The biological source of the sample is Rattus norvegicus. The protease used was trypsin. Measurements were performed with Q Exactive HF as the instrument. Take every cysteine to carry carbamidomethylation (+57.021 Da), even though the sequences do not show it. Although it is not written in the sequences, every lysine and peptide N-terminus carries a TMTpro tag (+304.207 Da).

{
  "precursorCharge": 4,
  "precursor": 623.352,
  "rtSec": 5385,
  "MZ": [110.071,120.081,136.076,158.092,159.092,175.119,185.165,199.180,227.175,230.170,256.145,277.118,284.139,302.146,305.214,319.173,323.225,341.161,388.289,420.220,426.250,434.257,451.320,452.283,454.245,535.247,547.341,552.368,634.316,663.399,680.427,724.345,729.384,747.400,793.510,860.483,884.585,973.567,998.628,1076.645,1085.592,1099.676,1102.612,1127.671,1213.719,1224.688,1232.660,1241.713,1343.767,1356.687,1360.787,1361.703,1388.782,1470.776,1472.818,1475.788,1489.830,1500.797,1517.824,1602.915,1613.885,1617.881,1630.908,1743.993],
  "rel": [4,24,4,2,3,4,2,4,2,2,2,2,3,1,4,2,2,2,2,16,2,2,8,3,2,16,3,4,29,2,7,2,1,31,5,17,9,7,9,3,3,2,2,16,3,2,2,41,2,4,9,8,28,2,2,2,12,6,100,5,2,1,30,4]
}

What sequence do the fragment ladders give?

Since the precursor at m/z 623.352 has charge 4+, its neutral mass is 2489.379 Da.

y series from the C-terminal end, starting value H2O + H+ (19.018):
y1 175.119: +156.101 = R
y3 319.173: +144.054 = a gap (could be G + S, in either order)
y4 420.220: +101.047 = T
y5 535.247: +115.027 = D
y6 634.316: +99.069 = V
y7 747.400: +113.084 = L/I
y8 860.483: +113.083 = L/I
y9 973.567: +113.084 = L/I
y10 1102.612: +129.045 = E
Subtracting the last y ion from MH+: 1387.77 = an unread stretch

b ladder, read from the N-terminal end, beginning with a proton (1.007):
b1 452.283: +451.276 = F with the terminal +304.21
b2 884.585: +432.302 = K(+304.21)
b3 998.628: +114.043 = N
b4 1127.671: +129.043 = E
b5 1241.713: +114.042 = N
b6 1388.782: +147.069 = F
b7 1517.824: +129.042 = E
b8 1630.908: +113.084 = L/I
b9 1743.993: +113.085 = L/I

Result: FKNENFELLLVDT[144.054 Da]R, incomplete where a mass is shown. L = Leu or Ile.

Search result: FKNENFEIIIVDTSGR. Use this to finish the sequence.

144.054: SG, 144.053 by calculation
Total: 2489.378 Da calculated, 2489.379 Da from the precursor.

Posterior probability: 99%
Marked peaks:
m/z 120.08: F immonium
m/z 158.09: y1-NH3
m/z 175.12: y1
m/z 199.18: int. II-CO
m/z 227.18: int. II
m/z 277.12: int. FE
m/z 302.15: y3-NH3
m/z 305.21: intact tag
m/z 319.17: y3
m/z 420.22: y4
m/z 452.28: b1
m/z 535.25: y5
m/z 634.32: y6
m/z 729.38: y7-H2O
m/z 747.40: y7
m/z 860.48: y8
m/z 884.59: b2
m/z 973.57: y9
m/z 998.63: b3
m/z 1085.59: y10-NH3
m/z 1099.68: a4
m/z 1102.61: y10
m/z 1127.67: b4
m/z 1213.72: a5
m/z 1224.69: b5-NH3
m/z 1232.66: y11-NH3
m/z 1241.71: b5
m/z 1360.79: a6
m/z 1388.78: b6
m/z 1489.83: a7
m/z 1500.80: b7-NH3
m/z 1517.82: b7
m/z 1602.92: a8
m/z 1613.89: b8-NH3
m/z 1630.91: b8
m/z 1743.99: b9